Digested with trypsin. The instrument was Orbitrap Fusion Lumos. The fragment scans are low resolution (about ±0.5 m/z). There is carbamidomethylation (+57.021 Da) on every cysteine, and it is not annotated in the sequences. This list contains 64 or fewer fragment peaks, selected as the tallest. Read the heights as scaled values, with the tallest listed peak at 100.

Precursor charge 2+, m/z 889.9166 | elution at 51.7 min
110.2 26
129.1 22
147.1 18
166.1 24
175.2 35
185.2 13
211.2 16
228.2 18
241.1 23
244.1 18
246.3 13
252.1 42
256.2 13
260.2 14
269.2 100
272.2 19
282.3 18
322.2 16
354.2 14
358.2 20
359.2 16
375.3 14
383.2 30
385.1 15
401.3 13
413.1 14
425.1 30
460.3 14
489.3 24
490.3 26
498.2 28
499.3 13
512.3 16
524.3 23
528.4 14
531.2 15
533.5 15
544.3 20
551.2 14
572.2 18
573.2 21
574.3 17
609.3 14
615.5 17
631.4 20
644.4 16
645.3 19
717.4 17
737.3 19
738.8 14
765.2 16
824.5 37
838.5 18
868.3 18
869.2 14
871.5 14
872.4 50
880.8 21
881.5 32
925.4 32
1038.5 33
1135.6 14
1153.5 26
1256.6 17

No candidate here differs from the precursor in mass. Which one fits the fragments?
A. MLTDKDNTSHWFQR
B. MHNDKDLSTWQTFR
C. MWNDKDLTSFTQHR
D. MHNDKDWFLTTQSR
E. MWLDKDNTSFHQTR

Answer: B
Per candidate, the matched b and y ions number 6 for A, 12 for B, 2 for C, 8 for D and 2 for E.

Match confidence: 0.99
Fragment matches:
m/z 110.2: imm(H)
m/z 175.2: y1
m/z 241.1: a2
m/z 269.2: b2
m/z 322.2: y2
m/z 383.2: b3
m/z 498.2: b4
m/z 551.2: y4
m/z 609.3: b5-NH3
m/z 737.3: y5
m/z 824.5: y13++
m/z 838.5: y6
m/z 880.8: precursor-H2O++
m/z 925.4: y7
m/z 1038.5: y8
m/z 1135.6: y9-H2O
m/z 1153.5: y9